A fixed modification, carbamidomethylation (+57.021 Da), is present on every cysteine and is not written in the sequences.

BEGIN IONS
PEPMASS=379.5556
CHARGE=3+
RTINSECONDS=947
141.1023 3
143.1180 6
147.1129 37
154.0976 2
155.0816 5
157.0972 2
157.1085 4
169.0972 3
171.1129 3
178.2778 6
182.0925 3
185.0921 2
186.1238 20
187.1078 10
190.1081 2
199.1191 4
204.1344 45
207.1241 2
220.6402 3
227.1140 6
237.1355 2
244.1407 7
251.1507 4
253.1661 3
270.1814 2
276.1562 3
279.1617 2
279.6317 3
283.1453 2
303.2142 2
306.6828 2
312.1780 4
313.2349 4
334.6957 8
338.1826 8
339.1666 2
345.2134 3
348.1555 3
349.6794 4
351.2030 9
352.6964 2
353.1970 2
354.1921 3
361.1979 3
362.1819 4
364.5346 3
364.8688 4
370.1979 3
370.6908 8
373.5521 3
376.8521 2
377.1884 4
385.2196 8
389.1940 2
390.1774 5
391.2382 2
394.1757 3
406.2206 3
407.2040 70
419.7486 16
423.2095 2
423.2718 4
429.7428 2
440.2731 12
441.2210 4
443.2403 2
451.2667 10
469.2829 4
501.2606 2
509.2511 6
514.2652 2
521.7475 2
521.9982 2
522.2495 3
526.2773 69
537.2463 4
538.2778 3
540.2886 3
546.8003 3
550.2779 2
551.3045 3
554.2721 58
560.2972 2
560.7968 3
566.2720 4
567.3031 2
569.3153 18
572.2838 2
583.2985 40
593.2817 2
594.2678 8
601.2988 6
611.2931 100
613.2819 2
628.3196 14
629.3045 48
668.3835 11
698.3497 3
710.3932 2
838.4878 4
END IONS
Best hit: QAVGLVEHRK (near certain)
Elemental formula: C49H85N17O14; Backbone bonds with an ion: 7 of 9; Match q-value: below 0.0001; Neutral mass: 1135.645 Da
Assignments:
y1 147.11
b2-H2O 182.09
y3 2+ 220.64
y4-H2O 2+ 276.16
y2 303.21
y5 2+ 334.70
b4-H2O 338.18
b4-NH3 339.17
precursor-H2O 3+ 373.55
y6 2+ 391.24
y7 2+ 419.75
y3 440.27
b5-H2O 451.27
y4-H2O 551.30
y4 569.32
y5 668.38
y7 838.49

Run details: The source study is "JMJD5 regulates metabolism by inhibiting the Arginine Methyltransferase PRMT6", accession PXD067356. Species listed for the study: Homo sapiens and Mus musculus. Recorded for this sample: genotype: JMJD5 catalytically dead mutant. The protease used was trypsin. Measured on Orbitrap Fusion Lumos (HCD).